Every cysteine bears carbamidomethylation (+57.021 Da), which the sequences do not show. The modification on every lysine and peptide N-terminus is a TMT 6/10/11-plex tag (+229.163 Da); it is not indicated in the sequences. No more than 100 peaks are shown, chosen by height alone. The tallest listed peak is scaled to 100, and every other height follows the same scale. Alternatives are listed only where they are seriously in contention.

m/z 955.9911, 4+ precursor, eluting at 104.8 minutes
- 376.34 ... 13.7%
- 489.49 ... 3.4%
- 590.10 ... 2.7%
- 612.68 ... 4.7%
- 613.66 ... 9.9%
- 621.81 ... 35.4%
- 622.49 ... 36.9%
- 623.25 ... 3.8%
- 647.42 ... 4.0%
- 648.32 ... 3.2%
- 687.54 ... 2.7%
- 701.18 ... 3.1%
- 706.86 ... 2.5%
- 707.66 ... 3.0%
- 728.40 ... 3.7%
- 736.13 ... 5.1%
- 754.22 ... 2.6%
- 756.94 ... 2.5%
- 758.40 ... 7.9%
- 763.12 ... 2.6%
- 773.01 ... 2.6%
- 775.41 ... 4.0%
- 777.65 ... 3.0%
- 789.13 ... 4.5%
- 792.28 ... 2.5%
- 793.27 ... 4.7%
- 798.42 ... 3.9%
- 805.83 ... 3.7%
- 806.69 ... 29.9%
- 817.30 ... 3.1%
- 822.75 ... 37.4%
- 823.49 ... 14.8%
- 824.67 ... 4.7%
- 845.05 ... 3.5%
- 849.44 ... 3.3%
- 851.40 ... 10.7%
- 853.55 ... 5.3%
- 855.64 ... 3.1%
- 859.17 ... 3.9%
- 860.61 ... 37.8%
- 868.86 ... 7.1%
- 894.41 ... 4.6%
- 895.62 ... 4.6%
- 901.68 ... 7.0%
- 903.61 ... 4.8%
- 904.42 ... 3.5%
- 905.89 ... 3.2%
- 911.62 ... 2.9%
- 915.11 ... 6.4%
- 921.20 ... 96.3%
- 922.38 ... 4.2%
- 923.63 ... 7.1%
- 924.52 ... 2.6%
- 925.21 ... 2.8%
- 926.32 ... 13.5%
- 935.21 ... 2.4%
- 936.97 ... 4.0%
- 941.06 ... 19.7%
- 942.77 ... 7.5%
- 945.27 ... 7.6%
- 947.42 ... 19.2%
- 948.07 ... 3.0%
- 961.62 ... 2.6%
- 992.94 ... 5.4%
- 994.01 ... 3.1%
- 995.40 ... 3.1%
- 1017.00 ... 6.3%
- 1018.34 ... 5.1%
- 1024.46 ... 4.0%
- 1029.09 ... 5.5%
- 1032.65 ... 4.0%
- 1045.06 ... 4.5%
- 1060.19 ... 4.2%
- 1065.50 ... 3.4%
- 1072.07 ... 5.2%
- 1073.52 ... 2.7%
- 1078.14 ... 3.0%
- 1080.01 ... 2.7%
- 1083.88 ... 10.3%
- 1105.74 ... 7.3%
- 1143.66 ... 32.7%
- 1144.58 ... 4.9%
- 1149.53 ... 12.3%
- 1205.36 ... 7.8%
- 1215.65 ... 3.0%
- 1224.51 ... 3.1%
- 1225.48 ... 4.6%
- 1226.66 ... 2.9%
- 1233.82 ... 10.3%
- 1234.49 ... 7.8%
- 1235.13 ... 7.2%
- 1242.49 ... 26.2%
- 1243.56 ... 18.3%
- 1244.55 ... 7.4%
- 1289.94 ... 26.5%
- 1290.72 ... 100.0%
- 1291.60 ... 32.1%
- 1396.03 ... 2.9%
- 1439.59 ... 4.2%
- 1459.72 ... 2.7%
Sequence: MENGLEQAEGQVVLHGDEDQGIPLQEQGTLK
Certainty: almost certain
Monoisotopic mass: 3819.9355 Da
Precursor error: -0.0 ppm
Share of listed intensity explained: 16%
Cleavages seen: 8 of 30
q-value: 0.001
Protein match: Nestin (Nes, Q6P5H2)
Neutral mass: 3819.935 Da
Labelled peaks:
376.34	y1+
489.49	y2+
647.42	y4+
775.41	y5+
1032.65	y7+
1242.49	y9+
621.81	y9++
1083.88	b18++
1233.82	b21++
1289.94	b22++
1243.56	y9+ isotope

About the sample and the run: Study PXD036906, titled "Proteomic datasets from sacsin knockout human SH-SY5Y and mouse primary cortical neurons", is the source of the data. The sample was prepared from Mus musculus. The protease here was trypsin. Note that fragmentation was by CID. Fragment m/z values are accurate only to about 0.5.